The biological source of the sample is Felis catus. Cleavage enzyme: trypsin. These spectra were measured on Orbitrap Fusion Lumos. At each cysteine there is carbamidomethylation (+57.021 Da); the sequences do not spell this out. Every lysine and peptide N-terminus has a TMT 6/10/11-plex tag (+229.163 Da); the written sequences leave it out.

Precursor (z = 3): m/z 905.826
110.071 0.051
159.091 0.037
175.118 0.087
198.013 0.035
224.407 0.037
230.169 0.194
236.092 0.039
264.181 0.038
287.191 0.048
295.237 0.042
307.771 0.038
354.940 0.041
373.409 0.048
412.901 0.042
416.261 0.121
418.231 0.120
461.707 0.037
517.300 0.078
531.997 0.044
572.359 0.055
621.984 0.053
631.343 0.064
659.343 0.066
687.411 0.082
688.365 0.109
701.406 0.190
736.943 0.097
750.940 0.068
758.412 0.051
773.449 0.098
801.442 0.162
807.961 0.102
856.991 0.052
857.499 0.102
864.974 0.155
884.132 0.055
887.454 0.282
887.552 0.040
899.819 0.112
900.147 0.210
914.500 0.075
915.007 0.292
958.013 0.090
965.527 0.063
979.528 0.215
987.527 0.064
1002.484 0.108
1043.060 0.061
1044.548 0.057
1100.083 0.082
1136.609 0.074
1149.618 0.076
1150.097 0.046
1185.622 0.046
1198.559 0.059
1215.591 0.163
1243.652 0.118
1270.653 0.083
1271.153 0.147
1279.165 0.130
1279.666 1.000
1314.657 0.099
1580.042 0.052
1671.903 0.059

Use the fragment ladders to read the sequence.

The uncharged mass of the precursor at m/z 905.826 (3+) is 2714.456 Da.

y ladder, read from the C-terminal end, beginning with water plus a proton (19.018):
y1 175.118: +156.100 = R
y 416.261: +241.143 = a gap, perhaps L/I + Q
y 659.343: +243.082 = a gap, perhaps D + Q, or E + N, or G + W
y 758.412: +99.069 = V
y 887.454: +129.042 = E
y 1002.484: +115.030 = D
y 1215.591: +213.107 = a gap, perhaps G + R, or N + V
y 1314.657: +99.066 = V
y 1671.903: +357.246 = K(+229.16)
Going from the last y ion to the whole peptide (MH+): 1043.56 = an unresolved gap

b-ion ladder, read starting at the N-terminus, from a single proton (1.007):
b1 287.191: +286.184 = G with the terminal +229.16
b2 418.231: +131.040 = M
b3 517.300: +99.069 = V
b4 631.343: +114.043 = N
b5 688.365: +57.022 = G
b6 801.442: +113.077 = L/I
b7 987.527: +186.085 = W
b8 1044.548: +57.021 = G

Reading, N- to C-terminus: GMVNGLWGKV[gap 213.107]DEV[gap 243.082][gap 241.143]R (unresolved stretches are given as masses). Leu and Ile weigh the same, so both are written L.

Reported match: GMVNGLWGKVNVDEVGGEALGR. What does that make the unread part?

NV accounts for the 213.107 gap (calc. 213.111).
GGE accounts for the 243.082 gap (calc. 243.086).
ALG accounts for the 241.143 gap (calc. 241.143).
Peptide mass: 2714.458 Da (calculated).

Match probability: 99%
Peak assignments: 159.091 -> Imm-W, 175.118 -> y1, 230.169 -> whole tag, 287.191 -> b1, 416.261 -> y4, 418.231 -> b2, 517.300 -> b3, 631.343 -> b4, 659.343 -> y7, 688.365 -> b5, 701.406 -> b9(2+), 750.940 -> b10(2+), 758.412 -> y8, 773.449 -> a6, 801.442 -> b6, 807.961 -> b11(2+), 857.499 -> b12(2+), 864.974 -> y15(2+), 887.454 -> y9, 899.819 -> precursor-H2O(3+), 900.147 -> precursor-NH3(3+), 915.007 -> b13(2+), 958.013 -> y16(2+), 979.528 -> b14(2+), 987.527 -> b7, 1002.484 -> y10, 1043.060 -> y18(2+), 1044.548 -> b8, 1100.083 -> y19(2+), 1149.618 -> y20(2+), 1198.559 -> y12-NH3, 1215.591 -> y12, 1314.657 -> y13, 1671.903 -> y14